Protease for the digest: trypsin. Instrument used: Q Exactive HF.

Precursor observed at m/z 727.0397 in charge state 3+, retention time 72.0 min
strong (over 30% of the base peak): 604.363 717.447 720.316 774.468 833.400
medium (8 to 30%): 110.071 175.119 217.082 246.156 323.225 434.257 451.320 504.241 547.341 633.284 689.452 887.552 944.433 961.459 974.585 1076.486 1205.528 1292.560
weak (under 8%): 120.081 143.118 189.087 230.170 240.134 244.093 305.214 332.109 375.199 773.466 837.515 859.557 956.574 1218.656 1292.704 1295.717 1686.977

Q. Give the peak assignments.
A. y1+ = 175.119, y2+ = 246.156, y3+ = 375.199, y4+ = 504.241, y5+ = 633.284, y6+ = 720.316, y7+ = 833.400, y8+ = 961.459, y9+ = 1076.486, y10+ = 1205.528, y11+ = 1292.560, b1+ = 434.257, b2+ = 547.341, b3+ = 604.363, b4+ = 717.447, b5+ = 774.468, b6+ = 887.552, b7+ = 974.585, b9+ = 1218.656, y8-NH3+ = 944.433, b7-H2O+ = 956.574, a4+ = 689.452, a6+ = 859.557, int. SE-CO = 189.087, int. SE = 217.082, int. DQ = 244.093, int. SED = 332.109, cleaved tag = 305.214

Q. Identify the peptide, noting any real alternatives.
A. [TMTpro]-ELGLGLSEDQISEEEAR (confident)